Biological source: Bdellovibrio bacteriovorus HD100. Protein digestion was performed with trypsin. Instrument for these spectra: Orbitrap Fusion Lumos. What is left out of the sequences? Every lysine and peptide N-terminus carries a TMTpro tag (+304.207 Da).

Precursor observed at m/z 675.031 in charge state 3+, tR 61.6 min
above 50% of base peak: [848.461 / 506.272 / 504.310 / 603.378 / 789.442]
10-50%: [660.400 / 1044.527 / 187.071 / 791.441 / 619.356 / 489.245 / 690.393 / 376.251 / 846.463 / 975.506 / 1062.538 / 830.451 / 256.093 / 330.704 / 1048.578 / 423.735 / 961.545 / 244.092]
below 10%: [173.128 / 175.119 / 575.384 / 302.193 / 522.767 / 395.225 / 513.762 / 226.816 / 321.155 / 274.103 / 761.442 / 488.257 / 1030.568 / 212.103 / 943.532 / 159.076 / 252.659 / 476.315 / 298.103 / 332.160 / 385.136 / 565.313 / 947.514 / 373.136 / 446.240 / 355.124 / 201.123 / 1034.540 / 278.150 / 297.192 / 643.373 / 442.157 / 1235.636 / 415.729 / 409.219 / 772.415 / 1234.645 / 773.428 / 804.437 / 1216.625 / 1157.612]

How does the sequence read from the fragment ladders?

Precursor neutral mass is 2022.071 Da (m/z 675.031, charge state 3+).

Start at 19.018 (water plus a proton) and follow the y series from the C-terminus:
y1 175.119: +156.101 = R
y3 409.219: +234.100 = possibly A + Y, or F + S, or H + P
y4 506.272: +97.053 = P
y5 619.356: +113.084 = L/I
y6 690.393: +71.037 = A
y7 791.441: +101.048 = T
y8 848.461: +57.020 = G
y9 961.545: +113.084 = L/I
y10 1048.578: +87.033 = S
y ion 1234.645: +186.067 = possibly W, or A + D, or E + G
From the final y ion to the whole peptide (MH+): 788.43 = residues not identified by this step

b series, N-terminal end first, starting from the mass of a proton (1.007):
b1 376.251: +375.244 = A with the terminal +304.21
b2 504.310: +128.059 = Q
b3 603.378: +99.068 = V
b4 660.400: +57.022 = G
b5 789.442: +129.042 = E
b6 846.463: +57.021 = G
b7 975.506: +129.043 = E
b8 1062.538: +87.032 = S

Putting the steps together: AQVGEGESLGTALP{234.100}R. This is not a full sequence. Each L may be isoleucine.

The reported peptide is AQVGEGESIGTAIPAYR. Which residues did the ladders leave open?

234.100 = AY (calculated 234.100)
Total: 2022.071 Da calculated, 2022.071 Da from the precursor.

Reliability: very strong
Fragment assignments: y1 +R = 175.119 | y3 +AY = 409.219 | y4 +P = 506.272 | y5 +I = 619.356 | y6 +A = 690.393 | y7 +T = 791.441 | y8 +G = 848.461 | y9 +I = 961.545 | y10 +S = 1048.578 | y12 +GE = 1234.645 | b1 +A = 376.251 | b2 +Q = 504.310 | b3 +V = 603.378 | b4 +G = 660.400 | b5 +E = 789.442 | b6 +G = 846.463 | b7 +E = 975.506 | b8 +S = 1062.538 | y2-NH3 = 321.155 | y4-NH3 = 489.245 | y7-H2O = 773.428 | y8-H2O = 830.451 | y8-H2O^2 = 415.729 | y9-H2O = 943.532 | y10-H2O = 1030.568 | y12-H2O = 1216.625 | b4-NH3 = 643.373 | b5-NH3 = 772.415 | b8-H2O = 1044.527 | b9-H2O = 1157.612 | a2 = 476.315 | a3 = 575.384 | a5 = 761.442 | a7 = 947.514 | a8 = 1034.540 | int(GT) = 159.076 | int(SI-CO) = 173.128 | int(GE) = 187.071 | int(SI) = 201.123 | int(GEG) = 244.092 | int(GES-H2O) = 256.093 | int(GES) = 274.103 | int(PAY) = 332.160 | int(GEGE) = 373.136